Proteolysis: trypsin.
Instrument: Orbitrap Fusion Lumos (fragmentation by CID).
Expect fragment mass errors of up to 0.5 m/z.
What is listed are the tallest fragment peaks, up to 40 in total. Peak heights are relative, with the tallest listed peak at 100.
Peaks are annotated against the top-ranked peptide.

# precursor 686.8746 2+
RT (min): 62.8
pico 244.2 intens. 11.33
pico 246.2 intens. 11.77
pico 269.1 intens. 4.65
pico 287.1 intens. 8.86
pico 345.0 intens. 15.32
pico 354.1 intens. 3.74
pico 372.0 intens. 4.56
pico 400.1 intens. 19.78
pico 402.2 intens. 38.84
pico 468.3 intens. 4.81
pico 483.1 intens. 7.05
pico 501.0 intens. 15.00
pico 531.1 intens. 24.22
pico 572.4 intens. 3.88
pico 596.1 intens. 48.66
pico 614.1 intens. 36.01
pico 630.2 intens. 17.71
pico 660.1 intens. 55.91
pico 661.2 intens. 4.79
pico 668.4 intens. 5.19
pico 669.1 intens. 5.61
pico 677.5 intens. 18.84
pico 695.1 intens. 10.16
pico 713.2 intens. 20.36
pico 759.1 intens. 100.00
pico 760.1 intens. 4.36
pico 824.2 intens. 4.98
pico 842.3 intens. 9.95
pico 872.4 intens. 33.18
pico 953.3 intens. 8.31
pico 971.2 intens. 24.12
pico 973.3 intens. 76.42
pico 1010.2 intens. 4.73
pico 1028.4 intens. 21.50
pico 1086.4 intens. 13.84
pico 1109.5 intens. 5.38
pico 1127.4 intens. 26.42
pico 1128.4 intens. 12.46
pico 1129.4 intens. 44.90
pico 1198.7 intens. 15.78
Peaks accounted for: y2 +AR at 246.2 | y3 +V at 345.0 | y4 +G at 402.2 | y5 +E at 531.1 | y6 +E at 660.1 | y7 +V at 759.1 | y8 +I at 872.4 | y9 +T at 973.3 | y10 +I at 1086.4 | b4 at 287.1 | b5 +I at 400.1 | b6 +T at 501.0 | b7 +I at 614.1 | b8 +V at 713.2 | b9 +E at 842.3 | b10 +E at 971.2 | b11 +G at 1028.4 | b12 +V at 1127.4 | b13 +A at 1198.7 | b4-18 at 269.1 | b6-18 at 483.1 | b7-18 at 596.1 | b8-18 at 695.1 | b9-18 at 824.2 | b10-18 at 953.3 | b11-18 at 1010.2 | b12-18 at 1109.5 | a5 at 372.0 | p-18^2 at 677.5 | y6+i at 661.2 | y7+i at 760.1 | b12+i at 1128.4
Peptide candidates:
* GASAITIVEEGVAR [0.99]
Modifications: none
Molecular formula: C58H101N17O21
Precursor mass error: -0.8 ppm
Cleavages seen: 10 of 13
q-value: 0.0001
Observed mass: 1371.735 Da